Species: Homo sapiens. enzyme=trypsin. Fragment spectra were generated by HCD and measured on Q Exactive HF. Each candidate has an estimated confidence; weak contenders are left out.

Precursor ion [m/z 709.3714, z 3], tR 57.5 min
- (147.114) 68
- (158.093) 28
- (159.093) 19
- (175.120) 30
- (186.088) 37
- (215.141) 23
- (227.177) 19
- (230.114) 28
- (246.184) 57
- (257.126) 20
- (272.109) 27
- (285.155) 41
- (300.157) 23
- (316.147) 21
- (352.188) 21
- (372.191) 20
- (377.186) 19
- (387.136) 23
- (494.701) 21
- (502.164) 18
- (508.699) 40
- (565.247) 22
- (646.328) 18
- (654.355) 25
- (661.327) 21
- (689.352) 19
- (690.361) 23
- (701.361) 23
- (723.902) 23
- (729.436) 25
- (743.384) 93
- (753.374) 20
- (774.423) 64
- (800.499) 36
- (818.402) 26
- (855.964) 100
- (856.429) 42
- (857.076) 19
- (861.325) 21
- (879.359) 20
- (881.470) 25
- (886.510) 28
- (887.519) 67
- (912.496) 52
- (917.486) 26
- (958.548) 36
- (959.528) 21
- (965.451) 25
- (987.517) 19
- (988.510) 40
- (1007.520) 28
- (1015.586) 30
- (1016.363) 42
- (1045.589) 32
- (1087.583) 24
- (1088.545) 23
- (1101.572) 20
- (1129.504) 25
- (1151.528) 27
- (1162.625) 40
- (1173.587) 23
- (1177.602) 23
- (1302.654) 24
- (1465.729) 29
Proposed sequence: NAVTQFVSSM[Oxidation]SASADVLALAK
Certainty: 0.90
Alternatives: nothing close
Formula: C91H152N24O32S | Calculated monoisotopic mass: 2125.0725 Da | Mass error: +9.3 ppm | Share of listed intensity explained: 28% | Cleavages seen: 9 of 20 | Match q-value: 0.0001 | Order not fixed by the main ion series: N1-A2, T4-F6, V7-M10, D15-A20
Ion assignments:
- y1+, 147.114
- a2+, 158.093
- b2+, 186.088
- internal ASA, 230.114
- b3+, 285.155
- b6+, 661.327
- y7+, 729.436
- b7-NH3+, 743.384
- y8+, 800.499
- y9+, 887.519
- y10+, 958.548
- y11+, 1045.589
- y15+, 1465.729